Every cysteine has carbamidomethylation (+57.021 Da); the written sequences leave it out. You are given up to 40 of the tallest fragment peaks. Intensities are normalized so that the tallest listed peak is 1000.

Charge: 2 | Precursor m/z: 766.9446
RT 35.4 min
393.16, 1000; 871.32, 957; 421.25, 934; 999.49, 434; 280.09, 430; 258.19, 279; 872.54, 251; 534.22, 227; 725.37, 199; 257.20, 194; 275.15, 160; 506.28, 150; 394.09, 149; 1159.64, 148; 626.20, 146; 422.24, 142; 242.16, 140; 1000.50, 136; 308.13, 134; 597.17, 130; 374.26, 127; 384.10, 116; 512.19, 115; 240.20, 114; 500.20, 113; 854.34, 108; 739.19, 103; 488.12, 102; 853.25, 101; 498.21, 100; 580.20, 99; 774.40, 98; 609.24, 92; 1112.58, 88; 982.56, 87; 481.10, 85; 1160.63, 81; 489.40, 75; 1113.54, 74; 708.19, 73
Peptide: (pyro)-QPVLIKPSAQNVQK [99%]
Calculated monoisotopic mass: 1531.8722 Da
Precursor mass error: +1.6 ppm
Matched intensity: 74%
Cleavages seen: 8 of 13
Protein match: Polyketide synthase PksL (pksL, Q05470)
Organism: Bacillus subtilis
Residues whose order the peaks leave open: Q1-V3, S8-Q10, Q13-K14
Explained peaks:
393.16, 1000 a4; 871.32, 957 y8; 421.25, 934 b4; 999.49, 434 y9; 280.09, 430 a3; 258.19, 279 y2-17; 872.54, 251 ?; 534.22, 227 b5; 725.37, 199 ?; 257.20, 194 y2-18; 275.15, 160 y2; 506.28, 150 a5; 394.09, 149 ?; 1159.64, 148 b11; 626.20, 146 ?; 422.24, 142 b4 iso1; 242.16, 140 ?; 1000.50, 136 y9 iso1; 308.13, 134 b3; 597.17, 130 ?; 374.26, 127 y3; 384.10, 116 ?; 512.19, 115 ?; 240.20, 114 ?; 500.20, 113 y9^2+; 854.34, 108 ?; 739.19, 103 ?; 488.12, 102 y4; 853.25, 101 ?; 498.21, 100 ?; 580.20, 99 ?; 774.40, 98 y7; 609.24, 92 ?; 1112.58, 88 y10; 982.56, 87 y9-17; 481.10, 85 ?; 1160.63, 81 b11 iso1; 489.40, 75 ?; 1113.54, 74 y10 iso1; 708.19, 73 ?

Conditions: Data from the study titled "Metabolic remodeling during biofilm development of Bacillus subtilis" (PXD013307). Organism: Bacillus subtilis subsp. subtilis NCIB 3610 = ATCC 6051 = DSM 10. Conditions of this sample: strain: NCIB 3610; material: pellicle biofilm cells; time: 32 h. Enzyme used for proteolysis: trypsin. Fragmentation by HCD. The fragment scans are low resolution (about ±0.5 m/z).